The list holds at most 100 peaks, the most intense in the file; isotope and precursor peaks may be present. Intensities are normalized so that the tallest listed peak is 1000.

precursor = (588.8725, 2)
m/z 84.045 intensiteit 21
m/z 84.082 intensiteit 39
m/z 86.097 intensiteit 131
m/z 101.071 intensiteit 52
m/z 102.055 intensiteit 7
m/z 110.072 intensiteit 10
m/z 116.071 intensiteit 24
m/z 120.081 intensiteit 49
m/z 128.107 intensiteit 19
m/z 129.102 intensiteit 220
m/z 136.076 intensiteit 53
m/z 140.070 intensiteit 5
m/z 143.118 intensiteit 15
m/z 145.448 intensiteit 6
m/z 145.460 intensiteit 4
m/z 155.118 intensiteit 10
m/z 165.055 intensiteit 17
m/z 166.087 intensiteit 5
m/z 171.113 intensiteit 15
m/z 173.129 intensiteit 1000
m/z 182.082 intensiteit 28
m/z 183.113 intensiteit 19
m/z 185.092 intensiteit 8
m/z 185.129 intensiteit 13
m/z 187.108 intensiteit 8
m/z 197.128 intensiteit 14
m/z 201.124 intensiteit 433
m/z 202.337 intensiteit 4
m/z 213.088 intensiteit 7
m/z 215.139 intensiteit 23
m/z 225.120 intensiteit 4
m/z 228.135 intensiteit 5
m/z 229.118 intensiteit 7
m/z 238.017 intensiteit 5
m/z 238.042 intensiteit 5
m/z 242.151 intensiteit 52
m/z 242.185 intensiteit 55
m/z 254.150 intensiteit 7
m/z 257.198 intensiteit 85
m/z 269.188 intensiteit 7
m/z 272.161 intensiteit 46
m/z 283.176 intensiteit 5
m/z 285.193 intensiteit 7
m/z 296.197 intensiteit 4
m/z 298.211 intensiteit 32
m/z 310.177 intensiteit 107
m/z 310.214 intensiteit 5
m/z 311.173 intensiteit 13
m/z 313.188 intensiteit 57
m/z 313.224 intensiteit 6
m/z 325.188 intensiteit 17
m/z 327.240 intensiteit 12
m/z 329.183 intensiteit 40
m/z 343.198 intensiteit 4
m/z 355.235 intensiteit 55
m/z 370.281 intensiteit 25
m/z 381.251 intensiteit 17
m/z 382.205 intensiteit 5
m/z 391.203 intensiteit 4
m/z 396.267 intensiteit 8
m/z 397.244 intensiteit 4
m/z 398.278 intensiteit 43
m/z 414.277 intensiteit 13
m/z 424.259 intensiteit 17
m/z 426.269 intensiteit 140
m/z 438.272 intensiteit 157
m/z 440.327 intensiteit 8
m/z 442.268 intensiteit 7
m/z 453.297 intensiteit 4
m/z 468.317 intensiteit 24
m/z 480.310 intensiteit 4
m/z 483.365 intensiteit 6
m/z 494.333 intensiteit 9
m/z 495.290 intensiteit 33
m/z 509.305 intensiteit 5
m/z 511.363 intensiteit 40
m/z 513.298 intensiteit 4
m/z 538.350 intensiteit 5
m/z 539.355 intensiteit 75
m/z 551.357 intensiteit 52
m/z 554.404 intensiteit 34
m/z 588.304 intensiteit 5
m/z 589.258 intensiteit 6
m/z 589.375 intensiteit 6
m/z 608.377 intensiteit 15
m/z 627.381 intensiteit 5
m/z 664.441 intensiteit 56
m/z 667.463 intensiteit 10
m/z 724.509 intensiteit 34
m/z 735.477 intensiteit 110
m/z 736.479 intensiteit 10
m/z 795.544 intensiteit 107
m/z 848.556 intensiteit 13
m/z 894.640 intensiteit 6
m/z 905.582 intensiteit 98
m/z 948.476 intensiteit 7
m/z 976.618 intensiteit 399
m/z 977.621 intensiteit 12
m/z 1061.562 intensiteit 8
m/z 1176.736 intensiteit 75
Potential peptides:
  TVAGLALIKKY | secure
Mass error: +2.3 ppm
Matched intensity: 73%
Bonds covered: 10 of 10
Taxon: Homo sapiens
Precursor neutral mass: 1175.730 Da
Peak identities: 173.129 a2 | 201.124 b2 | 976.618 y9 | 438.272 y3 | 86.097 imm L/I | 735.477 y6 | 310.177 y2 | 905.582 y8 | 257.198 internal KK | 1176.736 parent | 313.188 internal AGLA | 664.441 y5 | 242.185 internal IK | 355.235 internal GLAL | 136.076 imm Y | 242.151 internal AGL | 551.357 y4 | 272.161 b3 | 329.183 b4 | 84.082 imm K-NH3 | 495.290 b6-H2O | 298.211 internal LAL | 182.082 y1 | 370.281 internal IKK | 183.113 b2-H2O | 424.259 b5-H2O | 143.118 internal VA-CO | 608.377 b7-H2O | 171.113 internal VA | 311.173 b4-H2O | 848.556 y7 | 185.129 internal LA | 977.621 y9 iso1 | 736.479 y6 iso1 | 442.268 b5 | 254.150 b3-H2O | 483.365 internal LIKK | 538.350 y10(2+) | 228.135 internal VAG | 453.297 y8(2+)

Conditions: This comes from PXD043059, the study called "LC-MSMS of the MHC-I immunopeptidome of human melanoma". Species: Homo sapiens. Recorded for this sample: extract: MHC class I immunoprecipitated peptides. These peptides were analyzed without prior protease digestion. Run on orbitrap.